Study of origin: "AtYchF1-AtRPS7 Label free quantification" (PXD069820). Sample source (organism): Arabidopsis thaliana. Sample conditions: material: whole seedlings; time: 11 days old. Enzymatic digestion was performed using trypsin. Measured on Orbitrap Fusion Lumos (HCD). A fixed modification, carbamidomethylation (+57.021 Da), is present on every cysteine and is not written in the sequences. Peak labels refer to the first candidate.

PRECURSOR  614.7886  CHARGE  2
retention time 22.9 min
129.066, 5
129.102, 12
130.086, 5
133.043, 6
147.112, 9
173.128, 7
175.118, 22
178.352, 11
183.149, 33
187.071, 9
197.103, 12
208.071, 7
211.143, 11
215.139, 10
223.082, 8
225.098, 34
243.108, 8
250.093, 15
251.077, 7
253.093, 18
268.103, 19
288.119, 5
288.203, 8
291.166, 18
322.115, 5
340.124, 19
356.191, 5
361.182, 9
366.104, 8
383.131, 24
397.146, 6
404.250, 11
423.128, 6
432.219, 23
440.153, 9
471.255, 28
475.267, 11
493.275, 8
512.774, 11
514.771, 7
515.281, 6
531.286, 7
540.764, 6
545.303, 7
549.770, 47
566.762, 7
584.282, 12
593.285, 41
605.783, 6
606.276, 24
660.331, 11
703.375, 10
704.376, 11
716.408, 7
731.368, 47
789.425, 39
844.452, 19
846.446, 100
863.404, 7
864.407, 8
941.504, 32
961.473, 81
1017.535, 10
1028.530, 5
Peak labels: y1+ +R = 175.118; y3+ +GE = 361.182; y4+ +A = 432.219; y5+ +I = 545.303; y7+ +PF = 789.425; y8+ +G = 846.446; y9+ +D = 961.473; y10++ +H = 549.770; b2+ +[Carbamyl]-SH = 268.103; b3+ +D = 383.131; b4+ +G = 440.153; y10-H2O++ = 540.764; b2-H2O+ = 250.093; prec-H2O++ = 605.783; prec-NH3++ = 606.276; internal AG = 129.066; internal GE = 187.071; internal HD-CO = 225.098; internal HD = 253.093
Top hit: [Carbamyl]-SHDGPFIAGER
Conf.: high, 90%
Runners-up: none in contention
PTMs: carbamylation on the N-terminus | Chemical formula: C52H77N17O18 | Precursor error: -0.5 ppm | Measured neutral mass: 1227.563 Da | Order not fixed by the main ion series: P5-F6, G9-E10